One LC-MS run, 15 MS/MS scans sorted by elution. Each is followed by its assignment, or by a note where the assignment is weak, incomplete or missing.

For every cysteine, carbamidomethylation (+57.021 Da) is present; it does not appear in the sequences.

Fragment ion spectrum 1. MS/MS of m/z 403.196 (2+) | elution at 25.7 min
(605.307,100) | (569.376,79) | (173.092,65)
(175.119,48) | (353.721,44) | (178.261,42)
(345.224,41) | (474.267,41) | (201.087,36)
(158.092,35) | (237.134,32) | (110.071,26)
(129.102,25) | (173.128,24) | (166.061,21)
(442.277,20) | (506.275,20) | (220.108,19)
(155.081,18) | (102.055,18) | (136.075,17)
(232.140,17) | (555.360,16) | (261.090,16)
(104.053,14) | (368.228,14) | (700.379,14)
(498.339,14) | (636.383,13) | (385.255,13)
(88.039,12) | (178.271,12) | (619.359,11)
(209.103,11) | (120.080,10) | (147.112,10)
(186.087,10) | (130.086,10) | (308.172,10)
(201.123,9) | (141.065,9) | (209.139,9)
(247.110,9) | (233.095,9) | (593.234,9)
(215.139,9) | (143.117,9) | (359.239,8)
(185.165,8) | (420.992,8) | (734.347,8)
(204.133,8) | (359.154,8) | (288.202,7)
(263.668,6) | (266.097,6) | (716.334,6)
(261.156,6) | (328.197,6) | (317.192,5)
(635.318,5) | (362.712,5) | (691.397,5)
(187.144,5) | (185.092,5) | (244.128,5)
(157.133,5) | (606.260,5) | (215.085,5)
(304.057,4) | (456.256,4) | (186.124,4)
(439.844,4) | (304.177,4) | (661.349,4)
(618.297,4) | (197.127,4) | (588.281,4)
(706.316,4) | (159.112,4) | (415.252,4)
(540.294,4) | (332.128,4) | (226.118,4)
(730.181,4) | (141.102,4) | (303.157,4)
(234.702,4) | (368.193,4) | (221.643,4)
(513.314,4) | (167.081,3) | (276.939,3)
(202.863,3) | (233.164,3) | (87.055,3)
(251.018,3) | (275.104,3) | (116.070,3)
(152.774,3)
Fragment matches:
m/z 102.055: immonium E
m/z 104.053: immonium M
m/z 158.092: y1-NH3+
m/z 173.092: a2+
m/z 175.119: y1+
m/z 201.087: b2+
m/z 232.140: y2+
m/z 303.157: y5++
m/z 328.197: y3-NH3+
m/z 332.128: b3+
m/z 345.224: y3+
m/z 456.256: y4-H2O+
m/z 474.267: y4+
m/z 588.281: y5-NH3+
m/z 605.307: y5+
m/z 716.334: y6-H2O+
m/z 734.347: y6+
Match: AEMEIGR
ID confidence: very strong, 99%
Competing matches: none
Calculated mass: 804.3800 Da
Share of listed intensity explained: 34%
Cleavages seen: 6 of 6
Source protein: Glycoprotein M6B (GPM6B, A0A096MNC2)
Precursor neutral mass: 804.377 Da
Residues whose order the peaks leave open: none
Probable second peptide in the scan: VHAIPLR (2+, m/z 403.25): b2+ 237.134, y2+ 288.202, b3+ 308.172, y3+ 385.255, y4+ 498.339, y5+ 569.376

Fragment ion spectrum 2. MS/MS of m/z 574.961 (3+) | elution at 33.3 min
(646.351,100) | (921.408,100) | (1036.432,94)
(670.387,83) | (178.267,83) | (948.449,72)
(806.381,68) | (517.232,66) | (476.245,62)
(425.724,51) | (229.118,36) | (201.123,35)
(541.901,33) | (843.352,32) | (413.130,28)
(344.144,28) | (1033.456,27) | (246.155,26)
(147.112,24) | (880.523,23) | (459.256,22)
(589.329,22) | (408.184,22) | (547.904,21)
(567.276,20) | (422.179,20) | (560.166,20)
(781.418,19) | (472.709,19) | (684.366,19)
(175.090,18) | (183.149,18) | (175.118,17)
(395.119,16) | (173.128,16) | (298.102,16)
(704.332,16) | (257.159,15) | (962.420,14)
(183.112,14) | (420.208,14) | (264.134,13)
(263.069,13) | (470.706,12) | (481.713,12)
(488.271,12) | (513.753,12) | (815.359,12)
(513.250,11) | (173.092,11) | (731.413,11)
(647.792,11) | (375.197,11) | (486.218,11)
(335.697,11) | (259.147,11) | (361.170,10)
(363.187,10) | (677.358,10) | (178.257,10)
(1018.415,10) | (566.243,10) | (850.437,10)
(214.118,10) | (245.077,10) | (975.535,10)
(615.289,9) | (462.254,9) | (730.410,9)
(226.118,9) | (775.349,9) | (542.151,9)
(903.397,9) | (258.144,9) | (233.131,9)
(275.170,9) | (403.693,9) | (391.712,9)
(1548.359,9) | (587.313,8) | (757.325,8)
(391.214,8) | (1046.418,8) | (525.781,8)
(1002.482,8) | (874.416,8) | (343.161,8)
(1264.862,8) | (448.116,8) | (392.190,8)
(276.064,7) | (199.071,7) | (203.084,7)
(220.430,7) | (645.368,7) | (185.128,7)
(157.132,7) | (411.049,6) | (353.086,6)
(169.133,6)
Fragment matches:
m/z 175.118: y1+
m/z 203.084: b2-H2O+
m/z 264.134: a3+
m/z 335.697: y6++
m/z 422.179: b7++
m/z 470.706: b8++
m/z 670.387: y6+
m/z 815.359: a7+
m/z 843.352: b7+
m/z 880.523: y8+
Match: YGAHNYHPLPVAVER
ID confidence: strong, 90%
Competing matches: none
Calculated mass: 1721.8638 Da
Share of listed intensity explained: 12%
Cleavages seen: 4 of 14
Source protein: Ornithine aminotransferase (OAT, A0A096NU53)
Precursor neutral mass: 1721.861 Da
Residues whose order the peaks leave open: Y1-H7, P10-E14

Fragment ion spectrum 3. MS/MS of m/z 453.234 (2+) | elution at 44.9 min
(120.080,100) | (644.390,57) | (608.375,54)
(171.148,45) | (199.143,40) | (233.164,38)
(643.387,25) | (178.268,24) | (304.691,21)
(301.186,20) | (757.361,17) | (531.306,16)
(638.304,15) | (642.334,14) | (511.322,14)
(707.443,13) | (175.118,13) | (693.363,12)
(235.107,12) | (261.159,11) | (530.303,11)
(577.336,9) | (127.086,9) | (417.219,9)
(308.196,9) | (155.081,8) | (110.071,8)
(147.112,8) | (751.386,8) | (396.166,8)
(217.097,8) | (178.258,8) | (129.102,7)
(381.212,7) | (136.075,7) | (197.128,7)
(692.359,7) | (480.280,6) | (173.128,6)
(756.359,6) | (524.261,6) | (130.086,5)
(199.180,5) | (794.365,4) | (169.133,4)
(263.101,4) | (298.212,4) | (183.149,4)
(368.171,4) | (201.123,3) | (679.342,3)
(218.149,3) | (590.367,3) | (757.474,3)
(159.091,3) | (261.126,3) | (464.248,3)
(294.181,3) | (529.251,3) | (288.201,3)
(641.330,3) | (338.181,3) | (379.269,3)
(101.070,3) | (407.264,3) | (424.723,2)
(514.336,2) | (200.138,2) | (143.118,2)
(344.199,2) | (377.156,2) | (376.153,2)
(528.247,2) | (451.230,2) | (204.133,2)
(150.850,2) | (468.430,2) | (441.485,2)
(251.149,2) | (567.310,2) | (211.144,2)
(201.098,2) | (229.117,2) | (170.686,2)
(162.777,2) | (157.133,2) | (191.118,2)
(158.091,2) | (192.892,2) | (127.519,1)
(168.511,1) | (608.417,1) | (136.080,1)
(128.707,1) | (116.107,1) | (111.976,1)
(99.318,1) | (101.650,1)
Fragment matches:
m/z 127.086: a2+
m/z 136.075: immonium Y
m/z 155.081: b2+
m/z 158.091: y1-NH3+
m/z 159.091: immonium W
m/z 175.118: y1+
m/z 338.181: y2+
m/z 424.723: y6++
m/z 524.261: y3+
m/z 638.304: y4+
m/z 751.386: y5+
Match: GPLNWYR
ID confidence: strong, 90%
Competing matches: none
Calculated mass: 904.4555 Da
Share of listed intensity explained: 9%
Cleavages seen: 6 of 6
Source protein: Bifunctional epoxide hydrolase 2 (EPHX2, A0A096NDX1)
Precursor neutral mass: 904.453 Da
Residues whose order the peaks leave open: none
Probable second peptide in the scan: VVVPPLPGK (2+, m/z 453.29): y1+ 147.112, b2+ 199.143, y2+ 204.133, b3+ 298.212, y3+ 301.186, y5+ 511.322, y6+ 608.375, y7+ 707.443

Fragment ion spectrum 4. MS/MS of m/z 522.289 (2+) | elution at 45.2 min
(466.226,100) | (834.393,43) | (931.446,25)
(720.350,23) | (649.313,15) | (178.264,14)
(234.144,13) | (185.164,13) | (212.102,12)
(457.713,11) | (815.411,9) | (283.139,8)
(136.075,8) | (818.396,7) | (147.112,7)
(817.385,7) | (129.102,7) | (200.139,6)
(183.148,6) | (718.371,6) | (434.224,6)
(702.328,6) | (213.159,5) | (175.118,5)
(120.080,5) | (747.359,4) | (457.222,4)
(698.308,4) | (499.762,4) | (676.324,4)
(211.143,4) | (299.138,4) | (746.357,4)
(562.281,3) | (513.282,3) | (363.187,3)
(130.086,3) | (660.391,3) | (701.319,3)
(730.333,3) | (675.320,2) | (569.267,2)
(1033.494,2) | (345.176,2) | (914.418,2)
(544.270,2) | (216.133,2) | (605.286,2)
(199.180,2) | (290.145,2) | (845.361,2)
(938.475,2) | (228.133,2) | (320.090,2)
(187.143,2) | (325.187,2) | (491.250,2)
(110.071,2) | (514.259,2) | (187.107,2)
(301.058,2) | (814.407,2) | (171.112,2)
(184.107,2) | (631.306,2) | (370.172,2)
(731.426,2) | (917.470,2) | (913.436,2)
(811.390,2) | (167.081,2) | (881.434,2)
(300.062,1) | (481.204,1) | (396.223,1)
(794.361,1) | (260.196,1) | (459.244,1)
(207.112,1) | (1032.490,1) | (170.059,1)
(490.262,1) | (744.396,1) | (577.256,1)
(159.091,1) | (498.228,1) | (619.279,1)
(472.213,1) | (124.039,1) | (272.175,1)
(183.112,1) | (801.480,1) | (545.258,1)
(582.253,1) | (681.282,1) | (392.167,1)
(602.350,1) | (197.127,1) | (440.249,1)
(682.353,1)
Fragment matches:
m/z 129.102: y1-H2O+
m/z 130.086: y1-NH3+
m/z 147.112: y1+
m/z 199.180: a2+
m/z 216.133: y2-H2O+
m/z 234.144: y2+
m/z 345.176: y6++
m/z 363.187: y3+
m/z 513.282: precursor-H2O++
Match: ILAGTPQESK
ID confidence: strong, 90%
Competing matches: none
Calculated mass: 1042.5659 Da
Share of listed intensity explained: 8%
Cleavages seen: 4 of 9
Source protein: Neurite extension and migration factor (NEXMIF, A0A096NAL9)
Precursor neutral mass: 1042.563 Da
Residues whose order the peaks leave open: I1-G4, T5-Q7
Probable second peptide in the scan: IVIGM(ox)DVAASEFHR (3+, m/z 520.93): y1+ 175.118, b2+ 213.159, y3+ 459.244, y5+ 675.320, b7+ 744.396, y6+ 746.357

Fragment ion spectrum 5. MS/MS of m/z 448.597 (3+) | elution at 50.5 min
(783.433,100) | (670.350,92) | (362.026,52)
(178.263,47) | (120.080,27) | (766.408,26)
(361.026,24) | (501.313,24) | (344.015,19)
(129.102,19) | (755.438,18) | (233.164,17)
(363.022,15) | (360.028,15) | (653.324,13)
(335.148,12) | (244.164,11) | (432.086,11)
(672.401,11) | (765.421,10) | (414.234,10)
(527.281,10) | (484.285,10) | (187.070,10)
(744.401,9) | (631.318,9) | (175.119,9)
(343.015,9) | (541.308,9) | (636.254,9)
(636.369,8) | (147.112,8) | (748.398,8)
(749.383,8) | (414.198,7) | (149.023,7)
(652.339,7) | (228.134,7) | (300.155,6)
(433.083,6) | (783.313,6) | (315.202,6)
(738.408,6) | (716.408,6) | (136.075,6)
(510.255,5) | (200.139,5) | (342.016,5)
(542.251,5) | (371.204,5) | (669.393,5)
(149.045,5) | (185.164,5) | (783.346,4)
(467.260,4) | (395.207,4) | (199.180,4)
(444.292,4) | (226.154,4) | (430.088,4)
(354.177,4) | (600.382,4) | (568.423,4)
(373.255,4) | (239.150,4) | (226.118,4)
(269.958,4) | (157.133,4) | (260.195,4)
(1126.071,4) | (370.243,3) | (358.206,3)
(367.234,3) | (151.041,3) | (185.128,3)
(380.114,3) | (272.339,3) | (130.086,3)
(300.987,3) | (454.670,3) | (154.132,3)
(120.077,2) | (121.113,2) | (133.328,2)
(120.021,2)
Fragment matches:
m/z 136.075: immonium Y
m/z 175.119: y1+
m/z 226.118: b4-NH3++
m/z 354.177: b3-NH3+
m/z 371.204: b3+
m/z 373.255: y3+
m/z 444.292: y4+
m/z 484.285: y5-NH3+
m/z 501.313: y5+
m/z 600.382: y6+
m/z 631.318: b5+
m/z 716.408: a6+
m/z 744.401: b6+
Match: DVRPYIVGAVVR
ID confidence: strong, 90%
Competing matches: none
Calculated mass: 1342.7721 Da
Share of listed intensity explained: 11%
Cleavages seen: 7 of 11
Source protein: Leucine rich repeat containing 47 (LRRC47, A0A096N6G3)
Precursor neutral mass: 1342.769 Da
Residues whose order the peaks leave open: D1-R3, P4-Y5

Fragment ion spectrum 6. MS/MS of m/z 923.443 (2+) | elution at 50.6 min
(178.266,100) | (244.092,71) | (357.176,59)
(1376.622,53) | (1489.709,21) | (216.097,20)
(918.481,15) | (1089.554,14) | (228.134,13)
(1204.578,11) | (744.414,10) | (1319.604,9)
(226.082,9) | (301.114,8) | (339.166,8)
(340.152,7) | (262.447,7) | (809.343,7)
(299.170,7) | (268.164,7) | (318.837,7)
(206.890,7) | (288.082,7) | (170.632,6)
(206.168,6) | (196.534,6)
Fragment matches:
m/z 216.097: a2+
m/z 226.082: b2-H2O+
m/z 244.092: b2+
m/z 288.082: internal GDD
m/z 339.166: b3-H2O+
m/z 340.152: b3-NH3+
m/z 357.176: b3+
m/z 918.481: y8+
m/z 1089.554: y10+
m/z 1204.578: y11+
m/z 1319.604: y12+
m/z 1376.622: y13+
m/z 1489.709: y14+
Match: NELLGDDGNSSENQLIK
ID confidence: very strong, 99%
Competing matches: none
Calculated mass: 1844.8752 Da
Share of listed intensity explained: 61%
Cleavages seen: 7 of 16
Source protein: Vesicle transport through interaction with t-SNAREs homolog 1A (VTI1A, A0A2I3LJT0)
Precursor neutral mass: 1844.871 Da
Residues whose order the peaks leave open: N1-E2, G8-N9, S10-K17

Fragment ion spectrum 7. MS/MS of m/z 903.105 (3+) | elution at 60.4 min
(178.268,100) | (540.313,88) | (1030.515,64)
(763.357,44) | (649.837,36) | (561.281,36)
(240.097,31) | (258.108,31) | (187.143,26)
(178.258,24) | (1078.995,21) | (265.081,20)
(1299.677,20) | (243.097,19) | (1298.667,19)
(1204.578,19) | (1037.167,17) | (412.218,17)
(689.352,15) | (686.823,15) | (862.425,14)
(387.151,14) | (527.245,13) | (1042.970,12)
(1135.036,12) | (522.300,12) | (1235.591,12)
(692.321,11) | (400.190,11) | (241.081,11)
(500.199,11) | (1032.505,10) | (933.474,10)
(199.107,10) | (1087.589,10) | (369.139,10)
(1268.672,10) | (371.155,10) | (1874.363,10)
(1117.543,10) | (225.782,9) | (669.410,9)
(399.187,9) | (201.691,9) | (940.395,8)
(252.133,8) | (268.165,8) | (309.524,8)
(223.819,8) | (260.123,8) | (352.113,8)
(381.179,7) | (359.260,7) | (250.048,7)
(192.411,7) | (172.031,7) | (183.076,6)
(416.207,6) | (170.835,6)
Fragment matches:
m/z 187.143: a2+
m/z 268.165: internal PAV
m/z 561.281: y5+
m/z 686.823: b12-H2O++
m/z 692.321: y6+
m/z 763.357: y7+
m/z 862.425: y8+
m/z 1030.515: y10+
m/z 1117.543: y11+
m/z 1204.578: y12+
Match: TITSQWKEEDATLSSPAVAMPTMGR
ID confidence: strong, 90%
Competing matches: none
Calculated mass: 2706.2993 Da
Share of listed intensity explained: 24%
Cleavages seen: 7 of 24
Source protein: Methylmalonate-semialdehyde/malonate-semialdehyde dehydrogenase [acylating], mitochondrial (ALDH6A1, A0A096N5G8)
Precursor neutral mass: 2706.293 Da
Residues whose order the peaks leave open: T1-L13, P16-A17, P21-R25

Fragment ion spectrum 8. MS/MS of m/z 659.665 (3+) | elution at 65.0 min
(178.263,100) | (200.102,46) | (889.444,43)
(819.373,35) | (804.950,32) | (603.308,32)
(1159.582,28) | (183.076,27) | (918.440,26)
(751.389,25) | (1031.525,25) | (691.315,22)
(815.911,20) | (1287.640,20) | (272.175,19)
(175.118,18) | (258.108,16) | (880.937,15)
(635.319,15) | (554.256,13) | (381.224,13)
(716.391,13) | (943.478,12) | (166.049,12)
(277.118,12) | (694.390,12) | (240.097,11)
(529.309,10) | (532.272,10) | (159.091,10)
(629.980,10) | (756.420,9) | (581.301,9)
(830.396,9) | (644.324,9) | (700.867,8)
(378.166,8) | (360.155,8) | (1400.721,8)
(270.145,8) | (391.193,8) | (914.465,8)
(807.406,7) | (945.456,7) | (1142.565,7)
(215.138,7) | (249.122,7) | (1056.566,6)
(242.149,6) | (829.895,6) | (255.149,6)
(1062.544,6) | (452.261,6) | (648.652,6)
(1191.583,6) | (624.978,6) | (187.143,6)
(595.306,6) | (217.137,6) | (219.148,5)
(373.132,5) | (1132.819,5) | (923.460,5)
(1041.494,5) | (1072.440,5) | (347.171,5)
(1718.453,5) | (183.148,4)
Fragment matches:
m/z 175.118: y1+
m/z 183.076: b2-NH3+
m/z 187.143: internal TL-CO
m/z 200.102: b2+
m/z 215.138: internal TL
m/z 242.149: internal LQ
m/z 249.122: internal FE-CO
m/z 277.118: internal FE
m/z 347.171: b3+
m/z 360.155: internal FET-H2O
m/z 378.166: internal FET
m/z 391.193: y3+
m/z 554.256: y4+
m/z 635.319: y10-H2O++
m/z 644.324: y10++
m/z 691.315: y5+
m/z 700.867: y11++
m/z 751.389: y12++
m/z 815.911: y13++
m/z 819.373: y6+
m/z 880.937: y14-NH3++
m/z 889.444: y14++
m/z 918.440: y7+
m/z 1031.525: y8+
m/z 1142.565: y9-NH3+
m/z 1159.582: y9+
m/z 1287.640: y10+
m/z 1400.721: y11+
Match: AQFETLQQLVQHYSER
ID confidence: very strong, 99%
Competing matches: none
Calculated mass: 1975.9752 Da
Share of listed intensity explained: 50%
Cleavages seen: 13 of 15
Source protein: Tyrosine-protein kinase (FYN, A0A2I3LE84)
Precursor neutral mass: 1975.973 Da
Residues whose order the peaks leave open: A1-Q2, S14-E15

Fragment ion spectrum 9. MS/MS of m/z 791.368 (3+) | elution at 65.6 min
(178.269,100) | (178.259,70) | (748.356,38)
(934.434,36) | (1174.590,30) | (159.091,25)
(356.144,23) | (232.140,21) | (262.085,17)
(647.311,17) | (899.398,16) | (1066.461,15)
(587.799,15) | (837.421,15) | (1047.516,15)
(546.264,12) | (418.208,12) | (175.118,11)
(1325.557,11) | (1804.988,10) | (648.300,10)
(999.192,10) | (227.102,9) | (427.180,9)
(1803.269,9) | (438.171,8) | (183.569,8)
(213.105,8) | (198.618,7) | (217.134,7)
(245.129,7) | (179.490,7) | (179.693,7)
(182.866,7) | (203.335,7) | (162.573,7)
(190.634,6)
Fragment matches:
m/z 159.091: immonium W
m/z 175.118: y1+
m/z 232.140: y2+
m/z 356.144: internal PEE
m/z 418.208: y4+
m/z 427.180: internal APEE
m/z 546.264: y5+
m/z 647.311: y6+
m/z 748.356: y7+
m/z 899.398: b8+
m/z 934.434: y8+
m/z 1047.516: y9+
m/z 1325.557: b12+
Match: VNNAQWDAPEEALWTTQADGR
ID confidence: strong, 90%
Competing matches: none
Calculated mass: 2371.0829 Da
Share of listed intensity explained: 38%
Cleavages seen: 9 of 20
Source protein: Long-chain-fatty-acid--CoA ligase ACSBG1 (ACSBG1, A0A8I5R9E9)
Precursor neutral mass: 2371.082 Da
Residues whose order the peaks leave open: V1-A8, P9-A12, A18-D19

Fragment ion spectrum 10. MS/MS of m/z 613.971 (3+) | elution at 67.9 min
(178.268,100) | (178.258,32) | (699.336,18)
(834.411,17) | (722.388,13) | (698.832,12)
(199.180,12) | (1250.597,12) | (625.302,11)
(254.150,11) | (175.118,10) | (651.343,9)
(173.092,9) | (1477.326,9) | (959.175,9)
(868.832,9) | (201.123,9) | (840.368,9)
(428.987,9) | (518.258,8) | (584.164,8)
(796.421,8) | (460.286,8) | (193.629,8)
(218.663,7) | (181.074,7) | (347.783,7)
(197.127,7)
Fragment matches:
m/z 173.092: b2+
m/z 175.118: y1+
m/z 625.302: y11++
m/z 651.343: y5+
m/z 698.832: y12++
m/z 699.336: y12++ isotope
m/z 722.388: y6+
m/z 834.411: b9+
Match: TAGTLFGEGFHAFLTDR
ID confidence: strong, 90%
Competing matches: none
Calculated mass: 1838.8951 Da
Share of listed intensity explained: 26%
Cleavages seen: 7 of 16
Source protein: ATPase family AAA domain containing 3A (ATAD3A, A0A096MQ28)
Precursor neutral mass: 1838.891 Da
Residues whose order the peaks leave open: T1-A2, G3-L5, G7-G9, F10-H11, F13-D16

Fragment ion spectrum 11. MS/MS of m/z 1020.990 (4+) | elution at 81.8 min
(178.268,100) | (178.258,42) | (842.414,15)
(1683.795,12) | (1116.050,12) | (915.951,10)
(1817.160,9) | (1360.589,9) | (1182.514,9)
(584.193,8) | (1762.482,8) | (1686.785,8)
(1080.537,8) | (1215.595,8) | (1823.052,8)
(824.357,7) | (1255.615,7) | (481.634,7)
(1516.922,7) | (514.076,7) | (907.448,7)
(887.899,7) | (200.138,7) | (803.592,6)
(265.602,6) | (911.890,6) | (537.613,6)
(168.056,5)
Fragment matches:
m/z 824.357: b8+
m/z 842.414: y15++
m/z 907.448: y16-NH3++
m/z 915.951: y16++
m/z 1182.514: b11+
m/z 1215.595: y22++
m/z 1360.589: y12+
m/z 1683.795: y15+
Match: SGAYITCAPFNPAATESIATNIFPLLGDHTSENKTDEK
ID confidence: weak, 60%
Competing matches: another sequence or form (weak, 40%)
Precursor neutral mass: 4079.931 Da

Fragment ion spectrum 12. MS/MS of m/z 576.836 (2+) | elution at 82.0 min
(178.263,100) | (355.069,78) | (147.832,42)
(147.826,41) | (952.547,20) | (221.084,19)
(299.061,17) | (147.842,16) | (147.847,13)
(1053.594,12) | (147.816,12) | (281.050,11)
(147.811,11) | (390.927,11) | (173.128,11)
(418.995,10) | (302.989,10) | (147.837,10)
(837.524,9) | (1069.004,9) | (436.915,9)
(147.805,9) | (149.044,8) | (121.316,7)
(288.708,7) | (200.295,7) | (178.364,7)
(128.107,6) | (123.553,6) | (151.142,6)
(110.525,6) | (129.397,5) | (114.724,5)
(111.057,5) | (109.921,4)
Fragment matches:
m/z 173.128: a2+
m/z 837.524: y7+
m/z 952.547: y8+
m/z 1053.594: y9+
Match: VTDFLFLLGK
ID confidence: strong, 90%
Competing matches: none
Calculated mass: 1151.6590 Da
Share of listed intensity explained: 9%
Cleavages seen: 3 of 9
Source protein: Choline transporter-like protein 2 (SLC44A2, A0A0A0MUD5)
Precursor neutral mass: 1151.657 Da
Residues whose order the peaks leave open: F4-K10

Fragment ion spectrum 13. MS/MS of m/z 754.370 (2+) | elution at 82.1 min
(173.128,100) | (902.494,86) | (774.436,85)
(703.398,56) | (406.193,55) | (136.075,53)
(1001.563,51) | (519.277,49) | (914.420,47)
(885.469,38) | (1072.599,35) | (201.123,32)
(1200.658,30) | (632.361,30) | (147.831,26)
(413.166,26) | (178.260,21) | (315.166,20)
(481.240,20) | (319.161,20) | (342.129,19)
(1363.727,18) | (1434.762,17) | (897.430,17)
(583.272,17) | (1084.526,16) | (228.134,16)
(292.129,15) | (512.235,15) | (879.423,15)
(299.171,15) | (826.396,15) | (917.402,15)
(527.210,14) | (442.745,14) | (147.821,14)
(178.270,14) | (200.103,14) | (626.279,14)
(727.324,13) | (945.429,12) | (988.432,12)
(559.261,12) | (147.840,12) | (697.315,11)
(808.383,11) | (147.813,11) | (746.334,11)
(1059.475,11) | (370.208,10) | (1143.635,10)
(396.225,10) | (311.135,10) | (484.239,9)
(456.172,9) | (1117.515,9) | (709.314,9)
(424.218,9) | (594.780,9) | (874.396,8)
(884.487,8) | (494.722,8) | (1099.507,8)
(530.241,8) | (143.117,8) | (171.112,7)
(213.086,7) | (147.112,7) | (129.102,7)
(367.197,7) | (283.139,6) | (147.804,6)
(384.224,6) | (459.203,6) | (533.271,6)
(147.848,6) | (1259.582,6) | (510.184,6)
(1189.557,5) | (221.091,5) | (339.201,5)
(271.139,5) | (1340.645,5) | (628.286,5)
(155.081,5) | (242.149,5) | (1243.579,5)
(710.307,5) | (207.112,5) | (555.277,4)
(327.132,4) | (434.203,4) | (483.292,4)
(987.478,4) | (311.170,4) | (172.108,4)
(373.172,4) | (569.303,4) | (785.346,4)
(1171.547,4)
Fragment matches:
m/z 136.075: immonium Y
m/z 283.139: a4+
m/z 311.135: b4+
m/z 396.225: a5+
m/z 424.218: b5+
m/z 481.240: b6+
m/z 914.420: y7+
m/z 1084.526: y9+
Match: (pyro)-QGAAIGIPYFTACR
ID confidence: strong, 90%
Competing matches: none
Calculated mass: 1506.7289 Da
Share of listed intensity explained: 11%
Cleavages seen: 4 of 13
Source protein: Quinone oxidoreductase (CRYZ, A0A096N712)
Precursor neutral mass: 1506.725 Da
Residues whose order the peaks leave open: Q1-A4, P8-R14
Probable second peptide in the scan: SINPDEAVAYGAAVQAAILSGDK (3+, m/z 754.05): y1+ 147.112, b2+ 201.123, b3+ 315.166, y3+ 319.161, y4+ 406.193, y5+ 519.277, y6+ 632.361, y7+ 703.398, b7+ 727.324, y8+ 774.436, b8+ 826.396, b9+ 897.430, y9+ 902.494, y10+ 1001.563, y11+ 1072.599, b11+ 1117.515, y12+ 1143.635, y13+ 1200.658, b13+ 1259.582, y14+ 1363.727, y15+ 1434.762

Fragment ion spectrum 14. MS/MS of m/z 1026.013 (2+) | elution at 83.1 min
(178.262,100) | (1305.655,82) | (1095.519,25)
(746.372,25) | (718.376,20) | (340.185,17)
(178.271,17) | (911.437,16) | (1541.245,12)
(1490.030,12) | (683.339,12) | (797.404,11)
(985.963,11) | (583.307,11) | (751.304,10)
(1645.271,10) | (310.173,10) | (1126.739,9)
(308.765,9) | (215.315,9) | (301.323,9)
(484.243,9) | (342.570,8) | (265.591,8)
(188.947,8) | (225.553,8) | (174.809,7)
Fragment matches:
m/z 310.173: y2+
m/z 340.185: internal PLE
m/z 583.307: internal PLESGV
m/z 683.339: y5+
m/z 718.376: a7+
m/z 746.372: b7+
m/z 911.437: y7+
m/z 1095.519: y9+
m/z 1305.655: y11+
Match: YPLESGVPLPSPMELMYK
ID confidence: strong, 90%
Competing matches: none
Calculated mass: 2050.0155 Da
Share of listed intensity explained: 45%
Cleavages seen: 5 of 17
Source protein: 1-phosphatidylinositol 4,5-bisphosphate phosphodiesterase (PLCB1, A0A096NVH5)
Precursor neutral mass: 2050.011 Da
Residues whose order the peaks leave open: Y1-V7, P8-L9, P10-S11, P12-M13, E14-M16, Y17-K18

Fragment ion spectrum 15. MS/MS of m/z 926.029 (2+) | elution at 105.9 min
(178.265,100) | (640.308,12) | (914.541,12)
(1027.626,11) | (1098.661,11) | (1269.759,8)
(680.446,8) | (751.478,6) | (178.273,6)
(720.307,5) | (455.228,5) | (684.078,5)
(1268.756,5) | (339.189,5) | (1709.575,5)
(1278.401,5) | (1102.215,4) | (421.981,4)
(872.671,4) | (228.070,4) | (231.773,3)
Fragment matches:
m/z 455.228: b4+
m/z 640.308: b6+
m/z 680.446: y6+
m/z 751.478: y7+
m/z 914.541: y8+
m/z 1027.626: y9+
m/z 1098.661: y10+
m/z 1268.756: y12+
Match: (pyro)-QPFVQGLALYAPVVLPR
ID confidence: very strong, 99%
Competing matches: none
Calculated mass: 1850.0454 Da
Share of listed intensity explained: 31%
Cleavages seen: 8 of 16
Source protein: Angiotensinogen (AGT, A0A096N678)
Precursor neutral mass: 1850.043 Da
Residues whose order the peaks leave open: Q1-V4, P12-R17

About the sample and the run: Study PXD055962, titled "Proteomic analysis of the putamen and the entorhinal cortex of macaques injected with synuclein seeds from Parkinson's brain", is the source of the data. Conditions of this sample: organism: Papio (baboon). Cleavage enzyme: trypsin. Precursors were fragmented using HCD; instrument: Orbitrap Fusion Lumos.